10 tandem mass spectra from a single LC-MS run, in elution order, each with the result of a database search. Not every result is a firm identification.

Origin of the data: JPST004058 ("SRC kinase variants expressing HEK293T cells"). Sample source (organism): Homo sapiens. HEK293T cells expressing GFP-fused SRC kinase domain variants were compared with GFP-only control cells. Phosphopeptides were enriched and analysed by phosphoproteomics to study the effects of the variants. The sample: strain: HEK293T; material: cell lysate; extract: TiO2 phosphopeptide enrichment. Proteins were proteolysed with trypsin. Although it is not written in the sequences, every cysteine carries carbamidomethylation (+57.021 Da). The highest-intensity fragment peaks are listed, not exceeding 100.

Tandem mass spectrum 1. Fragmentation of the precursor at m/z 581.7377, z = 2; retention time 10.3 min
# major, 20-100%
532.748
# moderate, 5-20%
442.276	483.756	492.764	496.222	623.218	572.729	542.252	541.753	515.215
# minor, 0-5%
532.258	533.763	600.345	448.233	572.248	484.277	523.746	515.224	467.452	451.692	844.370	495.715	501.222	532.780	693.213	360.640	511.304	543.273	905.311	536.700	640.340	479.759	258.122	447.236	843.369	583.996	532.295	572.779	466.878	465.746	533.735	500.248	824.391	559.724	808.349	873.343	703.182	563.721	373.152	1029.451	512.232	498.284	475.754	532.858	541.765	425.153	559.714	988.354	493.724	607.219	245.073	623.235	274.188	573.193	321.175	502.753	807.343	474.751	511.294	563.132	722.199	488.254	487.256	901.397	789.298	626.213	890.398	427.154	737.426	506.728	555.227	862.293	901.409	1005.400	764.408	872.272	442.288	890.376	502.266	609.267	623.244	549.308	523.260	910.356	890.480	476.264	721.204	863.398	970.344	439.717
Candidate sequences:
- TRS[Phospho]ES[Phospho]PAVR - 0.95
- T[Phospho]RSES[Phospho]PAVR - 0.05
Localization is not certain.
Calculated monoisotopic mass: 1161.4581 Da; Precursor error: +2.4 ppm; Matched intensity: 44%; Protein match: DNA (cytosine-5)-methyltransferase 3B (DNMT3B, Q9UBC3); Neutral mass: 1161.461 Da
Peak annotations, taking the likeliest candidate: 274.188 -> y2, 442.276 -> y4, 609.267 -> y5, 905.311 -> y7, 425.153 -> b3, 721.204 -> b5, 988.354 -> b8, 511.294 -> y5-H3PO4, 640.340 -> y6-H3PO4, 807.343 -> y7-H3PO4, 623.218 -> b5-H3PO4, 703.182 -> b5-H2O, 360.640 -> b6-H3PO4++, 872.272 -> b7-NH3, 890.376 -> b8-H3PO4, 970.344 -> b8-H2O, 532.748 -> precursor-H3PO4++, 572.729 -> precursor-H2O++

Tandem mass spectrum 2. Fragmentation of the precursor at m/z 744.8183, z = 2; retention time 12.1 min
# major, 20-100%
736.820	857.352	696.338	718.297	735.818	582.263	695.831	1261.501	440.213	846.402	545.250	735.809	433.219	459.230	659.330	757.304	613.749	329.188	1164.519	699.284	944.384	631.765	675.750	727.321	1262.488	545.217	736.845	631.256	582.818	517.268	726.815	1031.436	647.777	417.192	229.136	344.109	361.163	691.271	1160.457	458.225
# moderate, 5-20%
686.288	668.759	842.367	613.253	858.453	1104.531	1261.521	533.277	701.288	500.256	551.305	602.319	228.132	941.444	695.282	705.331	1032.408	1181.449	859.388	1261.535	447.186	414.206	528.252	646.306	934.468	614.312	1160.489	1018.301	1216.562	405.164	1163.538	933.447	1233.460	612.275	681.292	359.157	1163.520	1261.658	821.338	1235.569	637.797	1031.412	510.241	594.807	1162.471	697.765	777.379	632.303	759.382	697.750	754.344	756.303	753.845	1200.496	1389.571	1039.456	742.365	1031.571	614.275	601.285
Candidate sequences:
- VQTESSTGS[Phospho]VGSNR - 0.80
- VQTESSTGSVGS[Phospho]NR - 0.15
Localization is not certain.
Protein match: Protein pelota homolog (PELO, Q9BRX2); Neutral mass: 1487.622 Da
Peak annotations, taking the likeliest candidate: 433.219 -> y4, 699.284 -> y6, 756.303 -> y7, 857.352 -> y8, 944.384 -> y9, 1031.412 -> y10, 1160.457 -> y11, 1261.501 -> y12, 631.256 -> y12++, 1389.571 -> y13, 695.282 -> y13++, 228.132 -> b2, 329.188 -> b3, 458.225 -> b4, 545.250 -> b5, 1200.496 -> b12, 759.382 -> y8-H3PO4, 846.402 -> y9-H3PO4, 933.447 -> y10-H3PO4, 1163.520 -> y12-H3PO4, 582.263 -> y12-H3PO4++, 646.306 -> y13-H3PO4++, 686.288 -> y13-H2O++, 440.213 -> b4-H2O, 614.275 -> b6-H2O, 859.388 -> b9-H3PO4, 1216.562 -> b13-H3PO4, 695.831 -> precursor-H3PO4++, 735.818 -> precursor-H2O++, 359.157 -> int. QTE, 405.164 -> int. TESS, 696.338 -> precursor-H3PO4++ iso1

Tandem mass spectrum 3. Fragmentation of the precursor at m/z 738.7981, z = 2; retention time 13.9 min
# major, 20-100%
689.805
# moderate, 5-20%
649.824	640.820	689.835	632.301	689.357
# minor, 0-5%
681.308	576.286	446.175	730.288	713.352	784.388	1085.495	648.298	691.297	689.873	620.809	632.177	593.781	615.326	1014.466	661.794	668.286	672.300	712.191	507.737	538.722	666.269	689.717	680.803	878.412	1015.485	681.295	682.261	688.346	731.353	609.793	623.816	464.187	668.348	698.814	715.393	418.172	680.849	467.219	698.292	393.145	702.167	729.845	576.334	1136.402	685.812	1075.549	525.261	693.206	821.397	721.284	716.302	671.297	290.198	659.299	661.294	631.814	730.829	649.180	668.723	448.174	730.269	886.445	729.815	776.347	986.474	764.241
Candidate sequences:
- S[Phospho]RS[Phospho]TTAHSWQR - 0.85
- S[Phospho]RST[Phospho]TAHSWQR - 0.05
Localization is not certain.
Calculated monoisotopic mass: 1475.5708 Da; Precursor error: +7.3 ppm; Matched intensity: 46%; Protein match: G patch domain-containing protein 8 (GPATCH8, Q9UKJ3); Neutral mass: 1475.582 Da
Peak annotations, taking the likeliest candidate: 576.286 -> y4, 713.352 -> y5, 784.388 -> y6, 986.474 -> y8, 693.206 -> b5, 764.241 -> b6, 666.269 -> b6-H3PO4, 538.722 -> b9-H3PO4++, 689.805 -> precursor-H3PO4++, 730.288 -> precursor-NH3++

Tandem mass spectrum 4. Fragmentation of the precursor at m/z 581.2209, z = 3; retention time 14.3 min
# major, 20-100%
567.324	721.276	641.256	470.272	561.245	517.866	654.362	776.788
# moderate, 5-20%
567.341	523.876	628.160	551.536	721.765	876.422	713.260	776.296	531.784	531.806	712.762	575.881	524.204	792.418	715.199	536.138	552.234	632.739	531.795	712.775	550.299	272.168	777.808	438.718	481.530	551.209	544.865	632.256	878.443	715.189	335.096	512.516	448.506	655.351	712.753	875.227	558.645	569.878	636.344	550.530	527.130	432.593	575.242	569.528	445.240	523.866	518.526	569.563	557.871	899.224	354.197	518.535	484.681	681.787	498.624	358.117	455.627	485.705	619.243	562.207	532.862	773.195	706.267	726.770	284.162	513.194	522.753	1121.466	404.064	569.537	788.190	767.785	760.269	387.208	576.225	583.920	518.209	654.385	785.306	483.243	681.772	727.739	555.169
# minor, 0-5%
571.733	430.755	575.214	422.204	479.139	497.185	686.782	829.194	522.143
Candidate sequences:
- GDQCCY[Phospho]SHSPPTPR - 0.99
Calculated monoisotopic mass: 1740.6386 Da; Precursor error: +1.3 ppm; Matched intensity: 49%; Protein match: tRNA (guanine(26)-N(2))-dimethyltransferase (TRMT1, Q9NXH9); Neutral mass: 1740.641 Da
Peak annotations: 272.168 -> y2, 470.272 -> y4, 567.324 -> y5, 284.162 -> y5++, 654.362 -> y6, 878.443 -> y8, 1121.466 -> y9, 561.245 -> y9++, 641.256 -> y10++, 721.276 -> y11++, 785.306 -> y12++, 523.866 -> y12+++, 550.299 -> y5-NH3, 636.344 -> y6-H2O, 387.208 -> y7-H2O++, 552.234 -> y9-H2O++, 632.256 -> y10-H2O++, 632.739 -> y10-NH3++, 712.762 -> y11-NH3++, 776.296 -> y12-H2O++, 776.788 -> y12-NH3++, 536.138 -> b8-NH3++, 575.214 -> precursor-H2O+++, 404.064 -> int. CY[Phospho], 628.160 -> int. CY[Phospho]SH, 524.204 -> y12+++ iso1, 713.260 -> y11-NH3++ iso1

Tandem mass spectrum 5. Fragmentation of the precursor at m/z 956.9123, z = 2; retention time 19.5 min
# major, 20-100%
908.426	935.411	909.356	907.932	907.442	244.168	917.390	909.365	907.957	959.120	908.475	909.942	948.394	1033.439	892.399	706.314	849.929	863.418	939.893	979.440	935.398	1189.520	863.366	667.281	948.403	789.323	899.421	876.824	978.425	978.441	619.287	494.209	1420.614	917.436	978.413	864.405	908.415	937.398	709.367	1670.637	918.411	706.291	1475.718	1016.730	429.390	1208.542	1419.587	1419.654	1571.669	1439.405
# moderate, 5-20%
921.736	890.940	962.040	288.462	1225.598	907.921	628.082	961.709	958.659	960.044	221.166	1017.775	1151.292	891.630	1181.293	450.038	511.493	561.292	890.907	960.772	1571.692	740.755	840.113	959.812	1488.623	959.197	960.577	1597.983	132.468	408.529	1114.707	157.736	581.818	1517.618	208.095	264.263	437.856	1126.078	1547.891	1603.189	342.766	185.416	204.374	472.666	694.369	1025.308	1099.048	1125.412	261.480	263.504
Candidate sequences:
- RGS[Phospho]LPDTQPSQGPST[Phospho]PK - 0.70
- RGS[Phospho]LPDTQPSQGPS[Phospho]TPK - 0.10
- RGS[Phospho]LPDTQPS[Phospho]QGPSTPK - 0.05
Localization is not certain.
Protein match: Kinesin-like protein KIF18B (KIF18B, Q86Y91); Neutral mass: 1911.810 Da
Peak annotations, taking the likeliest candidate: 244.168 -> y2, 978.425 -> y9, 1419.587 -> y13, 494.209 -> b4, 706.291 -> b6, 935.398 -> b8, 1488.623 -> b14, 863.366 -> y8-H2O, 1189.520 -> y11-H2O, 709.367 -> b7-H3PO4, 789.323 -> b7-H2O, 917.390 -> b8-H2O, 1571.692 -> b15-H3PO4, 907.921 -> precursor-H3PO4++, 948.403 -> precursor-NH3++

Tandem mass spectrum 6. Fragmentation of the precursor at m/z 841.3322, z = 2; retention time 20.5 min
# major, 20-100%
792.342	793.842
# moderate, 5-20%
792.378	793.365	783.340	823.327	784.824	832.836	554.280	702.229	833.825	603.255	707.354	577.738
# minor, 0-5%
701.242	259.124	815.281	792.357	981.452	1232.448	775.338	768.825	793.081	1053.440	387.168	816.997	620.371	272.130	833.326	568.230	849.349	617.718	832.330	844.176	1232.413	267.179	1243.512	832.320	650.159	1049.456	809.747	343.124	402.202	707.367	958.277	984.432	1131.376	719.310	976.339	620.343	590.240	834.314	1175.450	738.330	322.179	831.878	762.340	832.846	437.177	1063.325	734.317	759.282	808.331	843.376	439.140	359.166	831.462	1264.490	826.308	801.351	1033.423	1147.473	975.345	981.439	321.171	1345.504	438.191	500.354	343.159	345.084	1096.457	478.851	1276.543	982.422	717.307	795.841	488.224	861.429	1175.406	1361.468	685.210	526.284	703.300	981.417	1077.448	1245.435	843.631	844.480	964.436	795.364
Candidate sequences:
- RDS[Phospho]FDNCSLGESSK - 0.99
Calculated monoisotopic mass: 1680.6451 Da; Precursor error: +2.8 ppm; Matched intensity: 30%; Protein match: Telomere-associated protein RIF1 (RIF1, Q5UIP0); Neutral mass: 1680.650 Da
Peak annotations: 321.171 -> y3, 707.354 -> y7, 981.439 -> y9, 1096.457 -> y10, 1243.512 -> y11, 272.130 -> b2, 439.140 -> b3, 701.242 -> b5, 815.281 -> b6, 1175.406 -> b9, 1232.448 -> b10, 1361.468 -> b11, 488.224 -> b4-H3PO4, 603.255 -> b5-H3PO4, 717.307 -> b6-H3PO4, 958.277 -> b7-NH3, 1077.448 -> b9-H3PO4, 759.282 -> b13-H2O++, 792.342 -> precursor-H3PO4++, 832.320 -> precursor-H2O++

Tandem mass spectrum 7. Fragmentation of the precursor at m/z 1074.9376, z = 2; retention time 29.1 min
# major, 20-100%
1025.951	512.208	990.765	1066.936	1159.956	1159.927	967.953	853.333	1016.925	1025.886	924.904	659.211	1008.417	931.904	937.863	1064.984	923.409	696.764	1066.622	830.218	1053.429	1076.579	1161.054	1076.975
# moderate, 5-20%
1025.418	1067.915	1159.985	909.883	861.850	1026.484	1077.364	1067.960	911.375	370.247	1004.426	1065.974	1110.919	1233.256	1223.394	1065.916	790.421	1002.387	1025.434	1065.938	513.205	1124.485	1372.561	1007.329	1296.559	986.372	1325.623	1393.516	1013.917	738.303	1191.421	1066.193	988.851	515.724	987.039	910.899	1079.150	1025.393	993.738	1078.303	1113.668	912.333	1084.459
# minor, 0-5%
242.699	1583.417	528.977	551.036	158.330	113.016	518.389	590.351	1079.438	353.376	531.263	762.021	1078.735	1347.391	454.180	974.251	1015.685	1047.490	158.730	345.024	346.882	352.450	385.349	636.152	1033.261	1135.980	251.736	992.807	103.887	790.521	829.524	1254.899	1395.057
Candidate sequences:
- TTKT[Phospho]PEDGDYSY[Phospho]EIIEK - 0.45
- TTKT[Phospho]PEDGDY[Phospho]SYEIIEK - 0.40
- none of these - 0.15
Localization is not certain.
Neutral mass: 2147.861 Da
Peak annotations, taking the likeliest candidate: 1124.485 -> y8, 1296.559 -> y10, 512.208 -> b4, 738.303 -> b6, 853.333 -> b7, 1025.393 -> b9, 513.205 -> b9++, 924.904 -> y15-H3PO4++, 1025.951 -> precursor-H3PO4++, 1065.938 -> precursor-H2O++

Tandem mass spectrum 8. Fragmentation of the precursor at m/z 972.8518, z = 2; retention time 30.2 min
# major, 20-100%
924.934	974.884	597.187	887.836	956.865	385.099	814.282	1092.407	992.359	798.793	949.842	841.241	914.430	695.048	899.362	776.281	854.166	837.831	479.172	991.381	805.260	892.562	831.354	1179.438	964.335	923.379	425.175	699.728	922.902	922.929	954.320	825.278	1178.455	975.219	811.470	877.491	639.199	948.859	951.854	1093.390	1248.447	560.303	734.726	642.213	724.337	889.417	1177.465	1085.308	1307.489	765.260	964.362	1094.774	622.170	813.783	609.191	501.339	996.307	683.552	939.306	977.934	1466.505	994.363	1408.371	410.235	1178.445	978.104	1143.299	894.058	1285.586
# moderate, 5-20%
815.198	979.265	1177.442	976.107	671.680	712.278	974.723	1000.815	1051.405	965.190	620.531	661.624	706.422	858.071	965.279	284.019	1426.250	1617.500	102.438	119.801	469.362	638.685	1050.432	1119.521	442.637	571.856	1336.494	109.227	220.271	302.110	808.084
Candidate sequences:
- GNFCCEWCSY[Phospho]QTPR - 0.90
Calculated monoisotopic mass: 1943.6790 Da; Precursor error: +5.1 ppm; Matched intensity: 14%; Protein match: Zinc finger protein 462 (ZNF462, Q96JM2); Neutral mass: 1943.689 Da
Peak annotations: 831.354 -> y6, 991.381 -> y7, 1177.442 -> y8, 1466.505 -> y10, 813.783 -> y11++, 479.172 -> b4, 639.199 -> b5, 954.320 -> b7, 805.260 -> y11-NH3++, 302.110 -> b3-NH3, 622.170 -> b5-NH3, 964.335 -> precursor-NH3++, 1178.445 -> y8 iso1

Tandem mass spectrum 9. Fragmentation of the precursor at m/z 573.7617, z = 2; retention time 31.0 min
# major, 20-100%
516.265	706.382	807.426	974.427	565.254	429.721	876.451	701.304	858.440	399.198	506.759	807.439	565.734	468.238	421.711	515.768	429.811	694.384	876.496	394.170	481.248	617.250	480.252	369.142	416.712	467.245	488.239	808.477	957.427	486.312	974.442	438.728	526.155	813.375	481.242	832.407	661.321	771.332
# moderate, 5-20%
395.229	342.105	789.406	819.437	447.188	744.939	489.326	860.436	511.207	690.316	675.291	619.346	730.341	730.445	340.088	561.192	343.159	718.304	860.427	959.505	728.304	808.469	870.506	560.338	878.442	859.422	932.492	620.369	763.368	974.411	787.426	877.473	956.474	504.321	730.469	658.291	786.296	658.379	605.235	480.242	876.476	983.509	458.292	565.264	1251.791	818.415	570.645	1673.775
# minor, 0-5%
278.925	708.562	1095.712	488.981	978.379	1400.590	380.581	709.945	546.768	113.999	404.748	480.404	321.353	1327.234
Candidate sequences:
- ATS[Phospho]TSDMLLK - 0.95
Calculated monoisotopic mass: 1145.5039 Da; Precursor error: +4.3 ppm; Matched intensity: 19%; Protein match: Pre-mRNA-splicing factor RBM22 (RBM22, Q9NW64); Neutral mass: 1145.509 Da
Peak annotations: 504.321 -> y4, 619.346 -> y5, 706.382 -> y6, 807.426 -> y7, 974.427 -> y8, 340.088 -> b3, 486.312 -> y4-H2O, 876.451 -> y8-H3PO4, 438.728 -> y8-H3PO4++, 343.159 -> b4-H3PO4, 447.188 -> int. SDML

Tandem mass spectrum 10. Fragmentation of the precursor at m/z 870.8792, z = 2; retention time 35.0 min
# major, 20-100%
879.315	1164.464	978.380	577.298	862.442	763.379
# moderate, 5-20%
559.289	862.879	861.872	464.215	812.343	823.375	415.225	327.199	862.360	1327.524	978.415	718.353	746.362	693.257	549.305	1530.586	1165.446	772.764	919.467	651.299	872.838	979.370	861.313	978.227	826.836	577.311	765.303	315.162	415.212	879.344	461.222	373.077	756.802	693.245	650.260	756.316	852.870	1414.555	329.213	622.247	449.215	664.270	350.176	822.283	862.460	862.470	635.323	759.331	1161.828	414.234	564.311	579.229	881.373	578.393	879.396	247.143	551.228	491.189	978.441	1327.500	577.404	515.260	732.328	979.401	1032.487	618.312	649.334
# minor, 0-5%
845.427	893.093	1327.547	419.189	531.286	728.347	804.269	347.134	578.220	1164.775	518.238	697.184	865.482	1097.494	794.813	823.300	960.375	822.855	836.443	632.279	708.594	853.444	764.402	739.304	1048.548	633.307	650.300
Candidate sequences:
- VLNSYWVGEDSTY[Phospho]K - 0.99
Calculated monoisotopic mass: 1739.7444 Da; Precursor error: -0.3 ppm; Matched intensity: 52%; Protein match: Large ribosomal subunit protein eL15 (RPL15, P61313); Neutral mass: 1739.744 Da
Peak annotations: 491.189 -> y3, 578.220 -> y4, 693.245 -> y5, 822.283 -> y6, 879.315 -> y7, 978.380 -> y8, 1164.464 -> y9, 1327.524 -> y10, 664.270 -> y10++, 1414.555 -> y11, 327.199 -> b3, 414.234 -> b4, 577.298 -> b5, 763.379 -> b6, 862.442 -> b7, 919.467 -> b8, 804.269 -> y6-H2O, 861.313 -> y7-H2O, 960.375 -> y8-H2O, 812.343 -> y13-H2O++, 559.289 -> b5-H2O, 746.362 -> b6-NH3, 845.427 -> b7-NH3, 549.305 -> a5, 861.872 -> precursor-H2O++, 862.360 -> precursor-NH3++, 449.215 -> int. YWV, 551.228 -> int. NSYW